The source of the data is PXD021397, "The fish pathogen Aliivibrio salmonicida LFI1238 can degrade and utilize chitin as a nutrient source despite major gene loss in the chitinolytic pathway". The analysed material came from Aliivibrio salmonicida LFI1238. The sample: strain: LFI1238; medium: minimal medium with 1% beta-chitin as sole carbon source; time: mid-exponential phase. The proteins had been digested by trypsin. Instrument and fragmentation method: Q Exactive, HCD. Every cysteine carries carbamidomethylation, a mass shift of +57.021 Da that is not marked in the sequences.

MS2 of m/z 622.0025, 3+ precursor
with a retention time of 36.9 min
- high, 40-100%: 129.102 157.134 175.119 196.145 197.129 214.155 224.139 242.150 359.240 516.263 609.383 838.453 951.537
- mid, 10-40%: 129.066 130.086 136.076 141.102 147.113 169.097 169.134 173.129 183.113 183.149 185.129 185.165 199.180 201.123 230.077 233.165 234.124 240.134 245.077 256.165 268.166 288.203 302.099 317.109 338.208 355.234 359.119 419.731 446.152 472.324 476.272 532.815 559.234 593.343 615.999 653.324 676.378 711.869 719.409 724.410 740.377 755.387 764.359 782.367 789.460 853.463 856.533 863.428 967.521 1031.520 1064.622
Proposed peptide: QLLSGGDEIINDHIALR (confident)
Share of listed intensity explained: 58% | Bond coverage: 12 of 16 | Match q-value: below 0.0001 | Protein match: 2-oxoadipate dioxygenase/decarboxylase (VSAL_I2736, B6EML6) | Precursor neutral mass: 1862.986 Da
Peak labels: 175.119 (y1+) | 288.203 (y2+) | 359.240 (y3+) | 472.324 (y4+) | 609.383 (y5+) | 724.410 (y6+) | 838.453 (y7+) | 419.731 (y7++) | 951.537 (y8+) | 476.272 (y8++) | 1064.622 (y9+) | 532.815 (y9++) | 711.869 (y13++) | 755.387 (y14++) | 242.150 (b2+) | 355.234 (b3+) | 224.139 (b2-H2O+) | 338.208 (b3-NH3+) | 653.324 (b7-H2O+) | 782.367 (b8-H2O+) | 214.155 (a2+) | 615.999 (precursor-H2O+++) | 157.134 (internal IA-CO) | 173.129 (internal LS-CO) | 183.113 (internal LS-H2O) | 185.129 (internal IA) | 201.123 (internal LS) | 230.077 (internal ND) | 245.077 (internal DE) | 302.099 (internal GDE) | 317.109 (internal SGGD) | 359.119 (internal GGDE)